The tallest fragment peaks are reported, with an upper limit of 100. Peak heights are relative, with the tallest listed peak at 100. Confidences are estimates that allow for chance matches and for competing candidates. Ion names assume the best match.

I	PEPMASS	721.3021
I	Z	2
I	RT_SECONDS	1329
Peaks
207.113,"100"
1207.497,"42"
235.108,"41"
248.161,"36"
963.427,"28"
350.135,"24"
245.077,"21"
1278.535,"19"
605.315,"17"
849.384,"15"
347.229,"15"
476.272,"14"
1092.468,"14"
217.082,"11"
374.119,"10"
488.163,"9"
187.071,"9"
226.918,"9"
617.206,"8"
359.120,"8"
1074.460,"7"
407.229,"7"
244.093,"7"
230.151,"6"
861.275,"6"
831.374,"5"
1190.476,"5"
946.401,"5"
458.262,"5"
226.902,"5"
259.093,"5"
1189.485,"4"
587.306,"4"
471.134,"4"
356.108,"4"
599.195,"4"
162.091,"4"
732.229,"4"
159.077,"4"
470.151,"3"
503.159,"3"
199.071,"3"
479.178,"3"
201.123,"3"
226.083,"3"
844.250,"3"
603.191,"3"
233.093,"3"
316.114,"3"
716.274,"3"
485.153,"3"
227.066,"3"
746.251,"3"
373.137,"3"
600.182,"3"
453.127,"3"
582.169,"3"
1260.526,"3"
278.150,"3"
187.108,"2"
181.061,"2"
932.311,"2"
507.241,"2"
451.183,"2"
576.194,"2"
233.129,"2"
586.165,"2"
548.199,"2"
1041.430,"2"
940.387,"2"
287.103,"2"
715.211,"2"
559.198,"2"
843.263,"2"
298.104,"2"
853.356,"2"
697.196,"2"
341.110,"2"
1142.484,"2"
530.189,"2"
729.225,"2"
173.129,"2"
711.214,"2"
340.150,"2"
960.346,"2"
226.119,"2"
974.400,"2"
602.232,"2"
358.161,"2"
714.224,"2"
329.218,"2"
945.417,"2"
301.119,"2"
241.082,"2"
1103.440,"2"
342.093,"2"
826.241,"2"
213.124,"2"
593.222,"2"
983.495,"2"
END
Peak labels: y2 +TK = 248.161, y3 +V = 347.229, y4 +Q(+0.98) = 476.272, y5 +E = 605.315, y7 +ED = 849.384, y8 +N = 963.427, y9 +E = 1092.468, y10 +D = 1207.497, y11 +A = 1278.535, b2 +YA = 235.108, b3 +D = 350.135, b4 +E = 479.178, b5 +N = 593.222, y2-H2O = 230.151, y3-H2O = 329.218, y4-H2O = 458.262, y5-H2O = 587.306, y7-H2O = 831.374, y8-H2O = 945.417, y8-NH3 = 946.401, y9-H2O = 1074.460, y10-H2O = 1189.485, y10-NH3 = 1190.476, y11-H2O = 1260.526, b5-NH3 = 576.194, a2 = 207.113, a4 = 451.183, int. AD-CO = 159.077, int. VT-CO = 173.129, int. AD = 187.071, int. VT = 201.123, int. DE-CO = 217.082, int. EN-H2O = 226.083, int. DE-H2O = 227.066, int. EQ(+0.98)-H2O = 241.082, int. EN = 244.093, int. DE = 245.077, int. EQ(+0.98) = 259.093, int. ADE-H2O = 298.104, int. ADE = 316.114, int. EQ(+0.98)V-H2O = 340.150, int. DEN-H2O = 341.110, int. EDE-H2O = 356.108, int. EQ(+0.98)V = 358.161, int. DEN = 359.120, int. ENE = 373.137, int. EDE = 374.119, int. DENE = 488.163, int. EDEQ(+0.98) = 503.159
Possible identities:
  YADENEDEQ(+0.98)VTK 99%
Elemental formula: C59H88N14O28
Mass error: +0.3 ppm
Share of listed intensity explained: 79%
Backbone bonds with an ion: 9 of 11
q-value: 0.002
Order taken from the database: E6-D7, T11-K12

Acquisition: Sample species: Doryteuthis pealeii. Enzymatic digestion was performed using trypsin. For these measurements the instrument was Orbitrap Exploris 480 and fragmentation was done by HCD.